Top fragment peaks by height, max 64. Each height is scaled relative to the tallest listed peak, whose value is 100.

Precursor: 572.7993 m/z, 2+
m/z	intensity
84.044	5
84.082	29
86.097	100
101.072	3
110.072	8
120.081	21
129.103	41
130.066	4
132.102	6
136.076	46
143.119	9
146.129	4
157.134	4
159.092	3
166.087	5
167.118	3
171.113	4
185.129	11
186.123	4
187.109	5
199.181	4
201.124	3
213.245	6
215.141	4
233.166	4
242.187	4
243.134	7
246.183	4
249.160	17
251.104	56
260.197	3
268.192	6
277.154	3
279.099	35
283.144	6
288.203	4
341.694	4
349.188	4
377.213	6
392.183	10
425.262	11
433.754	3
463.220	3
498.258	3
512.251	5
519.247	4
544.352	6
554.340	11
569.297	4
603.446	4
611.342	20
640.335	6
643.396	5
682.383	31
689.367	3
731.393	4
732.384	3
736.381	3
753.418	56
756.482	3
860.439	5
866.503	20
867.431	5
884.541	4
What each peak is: y1 (132.102); y2 (288.203); y3 (425.262); y4 (611.342); y5 (682.383); y5^2 (341.694); y6 (753.418); y6^2 (377.213); y7 (866.503); y7^2 (433.754); b2 (279.099); b3 (392.183); b4 (463.220); a2 (251.104); LA-28 internal (157.134); LA internal (185.129); YL-28 internal (249.160); YL internal (277.154); immonium L/I (86.097); immonium H (110.072); immonium Y (136.076); immonium W (159.092)
Top hit: DYLAAWHRL
Assignment confidence: almost certain
Theoretical neutral mass: 1143.5825 Da
Precursor error: +1.3 ppm
Protein: Protein deacetylase HDAC6 (HDAC6, Q9UBN7)
Residues: 714-722
Species: Homo sapiens
Observed mass: 1143.584 Da
Residues whose order the peaks leave open: D1-Y2

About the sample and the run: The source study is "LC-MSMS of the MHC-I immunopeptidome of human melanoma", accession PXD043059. The sample derives from Homo sapiens. Sample conditions: extract: MHC class I immunoprecipitated peptides. Proteolytic digestion was not part of the sample preparation. Instrument | orbitrap.